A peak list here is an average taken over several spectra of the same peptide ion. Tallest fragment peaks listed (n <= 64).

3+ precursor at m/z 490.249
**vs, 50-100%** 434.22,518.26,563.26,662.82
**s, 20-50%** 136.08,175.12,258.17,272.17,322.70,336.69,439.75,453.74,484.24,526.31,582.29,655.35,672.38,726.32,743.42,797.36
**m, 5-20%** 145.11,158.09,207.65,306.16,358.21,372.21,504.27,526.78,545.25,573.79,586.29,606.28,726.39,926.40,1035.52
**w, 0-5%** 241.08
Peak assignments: y1 (175.12); y2 (306.16); y3 (434.22); y4 (563.26); y5 (726.32); y6 (797.36); y7 (926.40); y9++ (606.28); b2++ (207.65); b3++ (272.17); b4 (672.38); b4++ (336.69); b5 (743.42); b5++ (372.21); b6++ (453.74); b7 (1035.52); b7++ (518.26); b8++ (582.29); y1-NH3 (158.09); y4-H2O (545.25); b3-NH3 (526.31); b4-NH3 (655.35); b5-NH3 (726.39); b8-NH3++ (573.79); p-H2O+++ (484.24); imm(Y) (136.08)
Proposed peptides: {"[iTRAQ4plex]-LREEAYEQMR": 0.99}
PTMs: an iTRAQ 4-plex tag on the N-terminus; Bond coverage: 9 of 9

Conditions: Sample from Plasmodium falciparum. Frag. method: HCD.